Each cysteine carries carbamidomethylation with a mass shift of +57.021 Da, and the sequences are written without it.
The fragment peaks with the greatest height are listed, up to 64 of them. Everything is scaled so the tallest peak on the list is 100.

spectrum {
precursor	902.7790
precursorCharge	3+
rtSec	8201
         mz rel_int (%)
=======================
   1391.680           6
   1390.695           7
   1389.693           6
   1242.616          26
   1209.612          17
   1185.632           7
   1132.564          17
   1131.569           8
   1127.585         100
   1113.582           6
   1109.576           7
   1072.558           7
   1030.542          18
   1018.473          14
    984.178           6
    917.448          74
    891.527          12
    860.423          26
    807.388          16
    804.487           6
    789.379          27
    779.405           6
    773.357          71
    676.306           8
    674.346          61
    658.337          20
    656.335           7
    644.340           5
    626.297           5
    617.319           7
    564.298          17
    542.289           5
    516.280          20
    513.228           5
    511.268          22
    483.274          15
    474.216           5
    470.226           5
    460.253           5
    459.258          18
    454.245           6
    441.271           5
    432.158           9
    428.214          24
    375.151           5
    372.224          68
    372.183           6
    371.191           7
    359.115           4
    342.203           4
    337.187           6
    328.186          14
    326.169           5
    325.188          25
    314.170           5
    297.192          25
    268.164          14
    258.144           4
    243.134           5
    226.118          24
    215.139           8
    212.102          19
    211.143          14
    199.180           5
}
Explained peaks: 372.224 is y3+ | 459.258 is y4+ | 516.280 is y5+ | 617.319 is y6+ | 674.346 is y7+ | 860.423 is y8+ | 917.448 is y9+ | 1030.542 is y10+ | 1127.585 is y11+ | 564.298 is y11++ | 1242.616 is y12+ | 1389.693 is y13+ | 215.139 is b2+ | 807.388 is b8+ | 1018.473 is b11+ | 1131.569 is b12+ | 258.144 is y2-NH3+ | 656.335 is y7-H2O+ | 1109.576 is y11-H2O+ | 470.226 is b5-H2O+ | 789.379 is b8-H2O+ | 211.143 is internal-PL | 212.102 is internal-PGG | 226.118 is internal-PQ | 268.164 is internal-PLG | 325.188 is internal-PGGL | 326.169 is internal-DPL | 375.151 is internal-TGTD | 454.245 is internal-PLGW | 511.268 is internal-PGGLW | 658.337 is internal-PGGLWF | 1390.695 is y13+ M+1
First choice: LTGTDVGYPGGLWFDPLGWGTGSPQK
Match confidence: high
Alternative assignments: none in contention
Monoisotopic mass: 2705.3126 Da | Intensity explained: 68% | Backbone bonds with an ion: 15 of 25 | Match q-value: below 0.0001 | Observed mass: 2705.315 Da | Residues the ladder does not order: L1-T2, G3-Y8, P9-G11, P24-K26

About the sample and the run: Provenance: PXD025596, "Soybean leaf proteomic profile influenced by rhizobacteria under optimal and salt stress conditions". Source species: Glycine max. Experimental condition: material: leaf; setting: growth chamber, vermiculite; time: 28 days after planting. The digest was prepared with trypsin. Recorded on Q Exactive HF.